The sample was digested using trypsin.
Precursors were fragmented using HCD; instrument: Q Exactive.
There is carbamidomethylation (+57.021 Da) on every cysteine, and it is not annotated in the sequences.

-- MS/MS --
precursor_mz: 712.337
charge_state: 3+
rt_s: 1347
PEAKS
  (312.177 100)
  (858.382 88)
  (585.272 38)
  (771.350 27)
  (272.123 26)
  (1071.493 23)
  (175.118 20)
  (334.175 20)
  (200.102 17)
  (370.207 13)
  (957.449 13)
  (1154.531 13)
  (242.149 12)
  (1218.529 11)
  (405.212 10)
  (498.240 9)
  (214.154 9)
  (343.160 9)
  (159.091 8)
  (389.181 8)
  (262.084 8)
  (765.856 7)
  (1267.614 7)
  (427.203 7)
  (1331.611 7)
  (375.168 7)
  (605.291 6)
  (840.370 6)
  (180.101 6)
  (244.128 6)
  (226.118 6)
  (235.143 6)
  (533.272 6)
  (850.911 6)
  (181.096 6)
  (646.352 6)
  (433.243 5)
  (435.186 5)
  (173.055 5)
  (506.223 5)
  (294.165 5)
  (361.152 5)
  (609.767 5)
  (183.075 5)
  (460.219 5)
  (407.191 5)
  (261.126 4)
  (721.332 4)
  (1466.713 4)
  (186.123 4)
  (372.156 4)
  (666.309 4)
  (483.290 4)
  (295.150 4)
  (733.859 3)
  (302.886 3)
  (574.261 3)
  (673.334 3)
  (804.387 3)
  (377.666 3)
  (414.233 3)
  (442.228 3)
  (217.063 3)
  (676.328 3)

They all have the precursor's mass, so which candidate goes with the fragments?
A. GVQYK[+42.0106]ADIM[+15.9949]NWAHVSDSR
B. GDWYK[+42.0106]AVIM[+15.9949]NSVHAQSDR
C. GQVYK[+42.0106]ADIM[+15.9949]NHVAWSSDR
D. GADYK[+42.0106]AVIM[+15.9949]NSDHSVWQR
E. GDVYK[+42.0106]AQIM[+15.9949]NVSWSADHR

Candidate E, GDVYK[+42.0106]AQIM[+15.9949]NVSWSADHR. Matched b and y ions: 8 for A, 2 for B, 9 for C, 1 for D and 21 for E.

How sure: 0.90
Interpreted peaks: 175.118: y_1 | 312.177: y_2 | 427.203: y_3 | 498.240: y_4 | 585.272: y_5 | 771.350: y_6 | 858.382: y_7 | 957.449: y_8 | 1071.493: y_9 | 1218.529: y_10 | 609.767: y_10²⁺ | 1331.611: y_11 | 666.309: y_11²⁺ | 765.856: y_13²⁺ | 850.911: y_14²⁺ | 173.055: b_2 | 272.123: b_3 | 435.186: b_4 | 605.291: b_5 | 676.328: b_6 | 804.387: b_7 | 294.165: y_2-H2O | 295.150: y_2-NH3 | 377.666: y_6-NH3²⁺ | 840.370: y_7-H2O | 1154.531: y_10-CH4SO | 1267.614: y_11-CH4SO | 721.332: y_12-H2O²⁺ | 1466.713: y_13-CH4SO | 733.859: y_13-CH4SO²⁺ | 244.128: a_3 | 407.191: a_4 | 200.102: internal-AQ | 214.154: internal-K[+42.0106]A-CO | 242.149: internal-K[+42.0106]A | 261.126: internal-IM[+15.9949] | 262.084: internal-M[+15.9949]N | 334.175: internal-YK[+42.0106] | 361.152: internal-M[+15.9949]NV | 370.207: internal-K[+42.0106]AQ | 375.168: internal-IM[+15.9949]N | 389.181: internal-QIM[+15.9949] | 405.212: internal-YK[+42.0106]A | 433.243: internal-VYK[+42.0106] | 460.219: internal-AQIM[+15.9949] | 483.290: internal-K[+42.0106]AQI | 533.272: internal-YK[+42.0106]AQ | 159.091: imm(W)